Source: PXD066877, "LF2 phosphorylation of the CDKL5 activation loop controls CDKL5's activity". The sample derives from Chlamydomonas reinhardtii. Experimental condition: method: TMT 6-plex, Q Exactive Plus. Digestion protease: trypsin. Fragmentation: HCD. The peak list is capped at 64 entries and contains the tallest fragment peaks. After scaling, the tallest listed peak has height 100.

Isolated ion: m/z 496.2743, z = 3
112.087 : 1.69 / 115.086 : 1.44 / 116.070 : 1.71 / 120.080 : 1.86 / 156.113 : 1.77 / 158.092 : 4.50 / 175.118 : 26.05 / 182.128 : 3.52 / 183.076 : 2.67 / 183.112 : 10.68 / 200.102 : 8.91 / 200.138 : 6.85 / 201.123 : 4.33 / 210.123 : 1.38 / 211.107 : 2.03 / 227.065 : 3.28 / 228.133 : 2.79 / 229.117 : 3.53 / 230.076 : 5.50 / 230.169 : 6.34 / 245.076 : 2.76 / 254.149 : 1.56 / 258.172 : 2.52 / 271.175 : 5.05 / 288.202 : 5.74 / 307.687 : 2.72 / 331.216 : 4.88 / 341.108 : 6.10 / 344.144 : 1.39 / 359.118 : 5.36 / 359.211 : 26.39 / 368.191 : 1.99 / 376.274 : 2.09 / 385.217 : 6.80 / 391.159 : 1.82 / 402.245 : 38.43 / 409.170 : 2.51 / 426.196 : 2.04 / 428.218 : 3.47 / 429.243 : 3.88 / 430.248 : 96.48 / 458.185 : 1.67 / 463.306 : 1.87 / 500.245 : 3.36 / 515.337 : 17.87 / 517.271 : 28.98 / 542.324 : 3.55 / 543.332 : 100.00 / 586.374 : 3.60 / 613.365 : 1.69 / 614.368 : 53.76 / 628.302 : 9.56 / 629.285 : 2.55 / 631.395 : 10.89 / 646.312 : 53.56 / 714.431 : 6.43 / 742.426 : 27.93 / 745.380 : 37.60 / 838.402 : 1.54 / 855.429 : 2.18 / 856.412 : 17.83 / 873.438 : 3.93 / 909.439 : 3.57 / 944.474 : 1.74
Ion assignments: 175.118: y(1) +R; 288.202: y(2) +I; 402.245: y(3) +N; 517.271: y(4) +D; 646.312: y(5) +E; 745.380: y(6) +V; 873.438: y(7) +Q; 944.474: y(8) +A; 359.211: b(1) +(+229.16)-E; 430.248: b(2) +A; 543.332: b(3) +I; 614.368: b(4) +A; 742.426: b(5) +Q; 158.092: y(1)-NH3; 271.175: y(2)-NH3; 385.217: y(3)-NH3; 500.245: y(4)-NH3; 628.302: y(5)-H2O; 629.285: y(5)-NH3; 855.429: y(7)-H2O; 856.412: y(7)-NH3; 428.218: y(7)-H2O^2+; 331.216: a(1); 515.337: a(3); 586.374: a(4); 714.431: a(5); 200.102: internal-AQ; 200.138: internal-QV-CO; 201.123: internal-VE-CO; 211.107: internal-VE-H2O; 227.065: internal-ED-H2O; 228.133: internal-QV; 229.117: internal-VE; 230.076: internal-DN; 245.076: internal-ED; 341.108: internal-EDN-H2O; 344.144: internal-VED; 359.118: internal-EDN; 458.185: internal-VEDN; 112.087: imm R-NH3; 230.169: whole tag
Best candidate: (+229.16)-EAIAQVEDNIR
Confidence: confident
Modified residues: a TMT 6/10/11-plex tag on the N-terminus; Formula: C60[13C]4H108N17[15N]O22; Theoretical neutral mass: 1485.7990 Da; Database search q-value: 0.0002; Organism: Chlamydomonas reinhardtii; Observed mass: 1485.801 Da